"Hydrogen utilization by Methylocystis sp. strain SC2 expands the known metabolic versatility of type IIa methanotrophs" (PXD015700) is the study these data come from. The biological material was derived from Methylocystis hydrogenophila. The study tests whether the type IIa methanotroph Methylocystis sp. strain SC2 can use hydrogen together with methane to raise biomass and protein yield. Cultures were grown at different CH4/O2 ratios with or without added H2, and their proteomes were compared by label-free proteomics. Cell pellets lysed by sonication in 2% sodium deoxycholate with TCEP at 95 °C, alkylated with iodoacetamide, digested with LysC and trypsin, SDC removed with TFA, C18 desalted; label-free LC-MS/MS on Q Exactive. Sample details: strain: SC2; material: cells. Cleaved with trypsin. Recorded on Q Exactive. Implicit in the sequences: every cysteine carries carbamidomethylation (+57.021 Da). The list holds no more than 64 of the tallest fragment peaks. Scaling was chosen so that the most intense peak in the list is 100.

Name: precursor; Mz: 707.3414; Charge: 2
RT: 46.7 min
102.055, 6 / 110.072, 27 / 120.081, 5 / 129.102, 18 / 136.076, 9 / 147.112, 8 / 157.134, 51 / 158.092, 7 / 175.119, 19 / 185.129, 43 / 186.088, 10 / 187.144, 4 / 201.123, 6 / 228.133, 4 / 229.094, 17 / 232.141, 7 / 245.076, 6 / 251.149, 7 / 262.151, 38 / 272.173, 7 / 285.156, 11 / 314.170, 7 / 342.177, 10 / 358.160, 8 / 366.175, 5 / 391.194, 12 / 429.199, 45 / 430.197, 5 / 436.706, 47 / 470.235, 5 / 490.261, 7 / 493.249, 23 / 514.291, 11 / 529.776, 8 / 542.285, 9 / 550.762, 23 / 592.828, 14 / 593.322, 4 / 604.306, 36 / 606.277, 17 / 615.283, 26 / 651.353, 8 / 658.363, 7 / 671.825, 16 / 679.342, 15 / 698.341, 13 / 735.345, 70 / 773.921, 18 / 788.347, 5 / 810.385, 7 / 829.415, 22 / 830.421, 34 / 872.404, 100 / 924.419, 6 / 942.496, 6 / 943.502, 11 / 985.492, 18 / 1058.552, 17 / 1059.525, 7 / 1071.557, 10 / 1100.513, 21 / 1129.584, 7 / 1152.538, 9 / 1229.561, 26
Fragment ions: 872.40 (y7), 735.35 (y6), 157.13 (a2), 436.71 (y7²⁺), 429.20 (b4), 185.13 (b2), 262.15 (y2), 604.31 (y5), 110.07 (imm H), 615.28 (y10²⁺), 1229.56 (y10), 550.76 (y9²⁺), 493.25 (y8²⁺), 1100.51 (y9), 175.12 (y1), 985.49 (y8), 606.28 (y10-H2O²⁺), 671.83 (y11²⁺), 679.34 (b6), 698.34 (precursor-H2O²⁺), 391.19 (y3), 514.29 (a5), 542.29 (b5), 1152.54 (b10), 358.16 (internal-LED), 314.17 (b3), 810.39 (b7), 490.26 (y4), 251.15 (internal-IH), 158.09 (y1-NH3), 245.08 (internal-ED), 102.06 (imm E), 924.42 (b8), 366.18 (internal-DIH), 430.20 (internal-NVES)
Possible peptides:
1. ALEDIHMNVESR | confident
Molecular formula: C58H96N18O21S
Theoretical neutral mass: 1412.6718 Da
Precursor mass error: -2.5 ppm
Explained intensity: 72%
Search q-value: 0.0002
Source protein: Argininosuccinate lyase (argH, A0ABX6EK48)
Protein positions: 81-92
Order not fixed by the main ion series: none